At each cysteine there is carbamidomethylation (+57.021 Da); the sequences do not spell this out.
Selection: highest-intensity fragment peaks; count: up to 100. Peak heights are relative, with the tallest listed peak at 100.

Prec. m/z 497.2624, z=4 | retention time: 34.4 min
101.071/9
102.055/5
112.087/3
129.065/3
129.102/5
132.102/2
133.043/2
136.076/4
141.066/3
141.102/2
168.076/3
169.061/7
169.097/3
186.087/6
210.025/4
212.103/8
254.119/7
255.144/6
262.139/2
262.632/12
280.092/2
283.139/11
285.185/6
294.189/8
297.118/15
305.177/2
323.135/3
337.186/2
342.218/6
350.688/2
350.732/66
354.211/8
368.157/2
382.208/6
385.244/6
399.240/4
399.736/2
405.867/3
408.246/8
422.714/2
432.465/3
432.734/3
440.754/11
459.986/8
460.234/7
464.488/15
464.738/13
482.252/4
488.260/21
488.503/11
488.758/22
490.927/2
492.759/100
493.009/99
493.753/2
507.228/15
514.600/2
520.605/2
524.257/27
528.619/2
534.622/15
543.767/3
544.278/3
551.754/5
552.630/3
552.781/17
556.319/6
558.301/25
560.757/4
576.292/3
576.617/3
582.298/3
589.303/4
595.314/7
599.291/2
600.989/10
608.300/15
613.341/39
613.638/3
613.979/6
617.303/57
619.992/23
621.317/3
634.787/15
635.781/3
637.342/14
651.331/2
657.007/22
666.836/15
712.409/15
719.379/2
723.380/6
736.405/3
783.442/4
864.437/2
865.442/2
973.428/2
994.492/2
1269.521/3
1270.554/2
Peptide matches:
1) QGQARLVEECN(+0.98)GRRAKL - 99%
Mass error: -1.0 ppm
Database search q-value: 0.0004
Source protein: Phosphatidylserine lipase ABHD16A (ABHD16A, O95870)
Residues whose order the peaks leave open: G12-K16
Ions assigned: 492.759 (precursor-H2O++++) | 493.009 (precursor-NH3++++) | 350.732 (y6++) | 617.303 (y10++) | 524.257 (b5-NH3+) | 558.301 (y14+++) | 619.992 (y16+++) | 488.758 (y8++ M+1) | 488.260 (y8++) | 552.781 (y9++) | 666.836 (y11++) | 297.118 (b3-NH3+) | 534.622 (y13+++) | 608.300 (y10-H2O++) | 634.787 (b11-H2O++) | 637.342 (b6-NH3+) | 262.632 (b5-NH3++) | 600.989 (y15+++) | 101.071 (a1+) | 408.246 (y7++) | 169.061 (b2-NH3+) | 186.087 (b2+) | 723.380 (y12++) | 342.218 (y6-NH3++) | 102.055 (immonium E) | 736.405 (b7-NH3+) | 168.076 (b2-H2O+) | 432.734 (b8-H2O++) | 112.087 (immonium R-NH3) | 262.139 (b5-H2O++) | 133.043 (immonium C(cam)) | 132.102 (y1+) | 368.157 (b4-NH3+) | 994.492 (b9-NH3+) | 399.736 (y7-NH3++)

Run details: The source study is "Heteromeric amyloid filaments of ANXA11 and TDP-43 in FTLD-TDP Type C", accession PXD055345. The analysed material came from Homo sapiens. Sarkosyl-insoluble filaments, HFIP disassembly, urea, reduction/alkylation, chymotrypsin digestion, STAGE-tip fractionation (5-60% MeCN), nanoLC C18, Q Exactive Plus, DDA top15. Experimental condition: material: prefrontal cortex, sarkosyl-insoluble filament extract; clinical group: FTLD-TDP type C; extract: sarkosyl-insoluble, chymotrypsin digest; fraction: 2. Cleavage enzyme: chymotrypsin. Instrument and fragmentation method: Q Exactive Plus, HCD.